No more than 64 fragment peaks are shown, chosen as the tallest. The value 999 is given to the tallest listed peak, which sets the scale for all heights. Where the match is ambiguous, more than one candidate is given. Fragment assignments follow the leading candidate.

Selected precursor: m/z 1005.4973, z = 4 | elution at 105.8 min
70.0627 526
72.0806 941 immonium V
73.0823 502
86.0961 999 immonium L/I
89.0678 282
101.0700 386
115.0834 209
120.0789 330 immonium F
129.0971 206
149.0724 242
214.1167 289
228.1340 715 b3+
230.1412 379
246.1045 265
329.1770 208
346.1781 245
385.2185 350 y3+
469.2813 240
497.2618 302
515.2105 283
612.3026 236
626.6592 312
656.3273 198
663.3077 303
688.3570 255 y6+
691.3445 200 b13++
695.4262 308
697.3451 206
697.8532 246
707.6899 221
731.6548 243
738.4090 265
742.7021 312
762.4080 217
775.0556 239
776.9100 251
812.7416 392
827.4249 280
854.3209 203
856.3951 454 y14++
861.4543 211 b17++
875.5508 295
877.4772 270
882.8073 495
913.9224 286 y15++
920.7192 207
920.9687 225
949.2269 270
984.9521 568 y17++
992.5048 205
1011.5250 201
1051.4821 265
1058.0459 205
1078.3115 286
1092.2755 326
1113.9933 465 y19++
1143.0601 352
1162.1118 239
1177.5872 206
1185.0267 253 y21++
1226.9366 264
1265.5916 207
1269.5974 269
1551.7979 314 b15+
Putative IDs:
1) VGALLLC(cam)DMAHISGLVAAQ(deam)EAADPFEYC(cam)DIVTTTTHK | low, 50%
2) VGALLLC(cam)DMAHISGLVAAQEAADPFEYC(cam)DIVTTTTHK via the M+1 peak | low, 40%

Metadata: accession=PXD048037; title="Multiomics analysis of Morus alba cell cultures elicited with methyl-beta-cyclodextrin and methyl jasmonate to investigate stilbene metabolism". Sampled organism(s): Morus alba. Recorded for this sample: material: suspension culture cells; extract: total protein, phenol extraction, tryptic digest; treatment: control (unelicited); time: 72 h. Proteins were digested with trypsin. Fragmentation: CID; instrument: 6550 iFunnel Q-TOF LC/MS.